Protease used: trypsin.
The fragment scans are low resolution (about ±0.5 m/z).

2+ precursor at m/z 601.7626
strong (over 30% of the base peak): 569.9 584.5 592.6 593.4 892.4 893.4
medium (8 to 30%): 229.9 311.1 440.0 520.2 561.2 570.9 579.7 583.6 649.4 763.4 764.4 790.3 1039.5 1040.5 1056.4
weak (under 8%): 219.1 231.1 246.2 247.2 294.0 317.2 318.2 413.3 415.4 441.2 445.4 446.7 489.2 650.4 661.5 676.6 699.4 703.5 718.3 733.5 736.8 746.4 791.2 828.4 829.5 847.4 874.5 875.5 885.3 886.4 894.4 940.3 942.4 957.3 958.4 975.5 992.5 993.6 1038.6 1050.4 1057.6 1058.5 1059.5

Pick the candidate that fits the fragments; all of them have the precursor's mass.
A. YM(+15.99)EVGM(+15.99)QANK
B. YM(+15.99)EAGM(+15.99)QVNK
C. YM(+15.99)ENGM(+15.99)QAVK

Choose C, YM(+15.99)ENGM(+15.99)QAVK. The b and y ions that match come to 9 for A, 10 for B and 15 for C.

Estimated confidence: confident, 99%
Identified fragments: 246.2: y(2), 311.1: b(2), 317.2: y(3), 440.0: b(3), 445.4: y(4), 446.7: y(8)++, 520.2: y(9)++, 592.6: prec-H2O++, 649.4: y(6), 746.4: y(7)-NH3, 763.4: y(7), 764.4: y(7) isotope, 874.5: y(8)-H2O, 875.5: y(8)-NH3, 886.4: b(7), 892.4: y(8), 893.4: y(8) isotope, 940.3: b(8)-NH3, 957.3: b(8), 958.4: b(8) isotope, 1039.5: y(9), 1056.4: b(9), 1057.6: b(9) isotope